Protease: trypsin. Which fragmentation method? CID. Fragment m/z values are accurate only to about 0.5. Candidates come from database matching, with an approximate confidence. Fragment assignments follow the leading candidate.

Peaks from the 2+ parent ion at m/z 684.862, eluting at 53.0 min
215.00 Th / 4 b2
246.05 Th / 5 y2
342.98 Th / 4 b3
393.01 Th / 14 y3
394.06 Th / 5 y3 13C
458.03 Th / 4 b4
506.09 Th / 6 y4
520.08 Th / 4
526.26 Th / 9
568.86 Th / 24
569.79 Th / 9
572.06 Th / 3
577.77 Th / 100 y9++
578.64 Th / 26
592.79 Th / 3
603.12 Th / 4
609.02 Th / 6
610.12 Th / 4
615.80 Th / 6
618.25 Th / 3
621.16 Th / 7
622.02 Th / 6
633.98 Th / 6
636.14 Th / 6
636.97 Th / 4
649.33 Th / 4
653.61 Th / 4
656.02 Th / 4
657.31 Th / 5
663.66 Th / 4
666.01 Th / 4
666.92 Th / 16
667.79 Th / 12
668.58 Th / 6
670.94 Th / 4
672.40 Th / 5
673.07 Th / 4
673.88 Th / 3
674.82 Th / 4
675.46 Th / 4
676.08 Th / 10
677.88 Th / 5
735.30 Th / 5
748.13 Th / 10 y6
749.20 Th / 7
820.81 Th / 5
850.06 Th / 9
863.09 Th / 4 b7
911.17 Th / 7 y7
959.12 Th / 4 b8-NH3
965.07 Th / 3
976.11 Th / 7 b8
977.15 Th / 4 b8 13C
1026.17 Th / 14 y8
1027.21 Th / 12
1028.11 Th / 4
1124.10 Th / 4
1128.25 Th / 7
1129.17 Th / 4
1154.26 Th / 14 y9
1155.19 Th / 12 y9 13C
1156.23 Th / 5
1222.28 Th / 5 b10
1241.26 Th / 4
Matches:
* TIQDYNQLFVK - 0.99
Modifications: none
Molecular formula: C63H97N15O19
Monoisotopic mass: 1367.7085 Da
Share of listed intensity explained: 43%
Bond coverage: 8 of 10